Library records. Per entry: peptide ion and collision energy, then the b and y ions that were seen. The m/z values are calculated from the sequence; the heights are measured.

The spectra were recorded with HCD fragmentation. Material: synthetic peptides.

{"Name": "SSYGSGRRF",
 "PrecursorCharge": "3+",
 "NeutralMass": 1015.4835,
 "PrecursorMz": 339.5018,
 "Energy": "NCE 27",
 "mz_values": [175.071,340.185,421.717,465.233],
 "intensity_values": [12,49,100,73],
 "annotation": ["b(2)","y(6)(2+)","y(7)(2+)","y(8)(2+)"]}

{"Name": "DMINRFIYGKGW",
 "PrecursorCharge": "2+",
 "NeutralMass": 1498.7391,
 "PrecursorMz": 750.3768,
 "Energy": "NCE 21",
 "mz_values": [205.097,247.075,262.119,360.159,390.214,447.235,555.774,570.801,610.298,619.821,627.343,630.303,648.332,692.863,723.382,777.371,870.451,890.455,1053.519,1110.540,1140.595,1238.635],
 "intensity_values": [6,14,34,6,15,48,3,5,43,53,15,10,100,71,6,13,4,75,62,30,6,14],
 "annotation": ["y(1)","b(2)","y(2)","b(3)","y(3)","y(4)","b(9)(2+)","y(9)(2+)","y(5)","b(10)(2+)","y(10)(2+)","b(5)","b(11)(2+)","y(11)(2+)","y(6)","b(6)","y(7)","b(7)","b(8)","b(9)","y(9)","b(10)"]}

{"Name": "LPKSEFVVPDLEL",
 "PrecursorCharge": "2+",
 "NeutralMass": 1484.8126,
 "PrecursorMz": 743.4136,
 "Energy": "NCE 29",
 "mz_values": [132.102,211.144,261.145,339.239,374.229,401.229,426.271,450.763,489.255,499.289,555.314,556.803,586.308,613.345,677.866,685.377,686.872,702.382,784.445,801.451,900.519,931.513,997.572,1112.599,1225.683,1275.683,1354.725,1372.736],
 "intensity_values": [9,5,15,5,10,3,2,5,2,1,5,15,98,5,6,16,2,7,1,34,100,1,1,16,16,1,4,1],
 "annotation": ["y(1)","b(2)","y(2)","b(3)","y(3)","b(7)(2+)","b(4)","b(8)(2+)","y(4)","b(9)(2+)","b(5)","b(10)(2+)","y(5)","b(11)(2+)","b(12)(2+)","y(6)","y(12)(2+)","b(6)","y(7)","b(7)","b(8)","y(8)","b(9)","b(10)","b(11)","y(11)","b(12)","y(12)"]}

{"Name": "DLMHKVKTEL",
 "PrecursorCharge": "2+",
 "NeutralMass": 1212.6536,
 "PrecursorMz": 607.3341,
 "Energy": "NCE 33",
 "mz_values": [132.102,229.118,261.145,360.159,426.742,427.758,477.265,490.287,493.279,497.218,541.787,549.821,589.356,625.313,717.451,724.381,852.476,854.509,953.524,985.550],
 "intensity_values": [29,89,9,6,18,100,26,46,70,38,86,30,39,43,59,55,13,53,8,25],
 "annotation": ["y(1)","b(2)","y(2)","b(3)","b(7)(2+)","y(7)(2+)","b(8)(2+)","y(4)","y(8)(2+)","b(4)","b(9)(2+)","y(9)(2+)","y(5)","b(5)","y(6)","b(6)","b(7)","y(7)","b(8)","y(8)"]}

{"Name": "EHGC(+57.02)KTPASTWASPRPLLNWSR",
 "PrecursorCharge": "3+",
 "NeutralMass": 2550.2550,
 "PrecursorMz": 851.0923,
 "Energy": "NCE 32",
 "mz_values": [175.119,267.109,324.130,713.304,741.902,835.942,871.460,885.494,919.987,970.510,1034.558,1114.573,1143.084],
 "intensity_values": [13,21,5,4,4,5,6,6,100,45,27,12,64],
 "annotation": ["y(1)","b(2)","b(3)","b(6)","y(12)(2+)","y(14)(2+)","y(15)(2+)","y(7)","y(16)(2+)","y(17)(2+)","y(18)(2+)","y(19)(2+)","y(20)(2+)"]}

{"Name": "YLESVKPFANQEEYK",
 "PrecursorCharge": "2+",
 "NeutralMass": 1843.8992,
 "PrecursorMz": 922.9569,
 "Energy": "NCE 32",
 "mz_values": [147.113,277.155,310.176,406.197,439.219,493.229,563.264,568.261,592.298,627.312,639.330,676.846,696.320,720.362,784.883,810.363,841.425,881.400,1028.468,1035.551,1125.521,1149.594,1253.616,1352.684,1406.695,1439.717,1535.738,1568.759],
 "intensity_values": [12,47,25,20,7,15,3,6,6,7,2,2,4,4,7,9,2,12,6,3,100,3,29,5,2,6,4,6],
 "annotation": ["y(1)","b(2)","y(2)","b(3)","y(3)","b(4)","y(9)(2+)","y(4)","b(5)","y(10)(2+)","b(11)(2+)","y(11)(2+)","y(5)","y(12)(2+)","y(13)(2+)","y(6)","y(14)(2+)","y(7)","y(8)","b(9)","y(9)","b(10)","y(10)","y(11)","b(12)","y(12)","b(13)","y(13)"]}

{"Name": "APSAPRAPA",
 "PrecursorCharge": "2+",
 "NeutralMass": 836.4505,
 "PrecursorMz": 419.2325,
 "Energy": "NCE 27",
 "mz_values": [169.097,187.108,256.129,256.153,258.145,290.664,291.672,326.182,327.166,335.188,374.709,383.714,414.246,511.299,580.320,582.336,651.357,669.368,766.421],
 "intensity_values": [16,3,9,7,1,1,1,3,5,1,3,100,1,48,1,19,5,82,8],
 "annotation": ["b(2)","y(2)","b(3)","y(5)(2+)","y(3)","b(6)(2+)","y(6)(2+)","b(7)(2+)","b(4)","y(7)(2+)","b(8)(2+)","y(8)(2+)","y(4)","y(5)","b(6)","y(6)","b(7)","y(7)","y(8)"]}

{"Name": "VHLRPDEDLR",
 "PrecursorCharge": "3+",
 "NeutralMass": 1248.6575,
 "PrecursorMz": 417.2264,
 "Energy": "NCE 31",
 "mz_values": [175.119,237.135,253.664,288.203,350.219,359.703,372.680,403.230,450.730,481.738,507.272,532.273,538.280,575.802,647.299,744.352,962.469],
 "intensity_values": [11,18,1,100,1,1,3,3,7,2,56,9,1,20,2,14,1],
 "annotation": ["y(1)","b(2)","b(4)(2+)","y(2)","b(3)","b(6)(2+)","y(6)(2+)","y(3)","y(7)(2+)","b(8)(2+)","y(8)(2+)","y(4)","b(9)(2+)","y(9)(2+)","y(5)","y(6)","b(8)"]}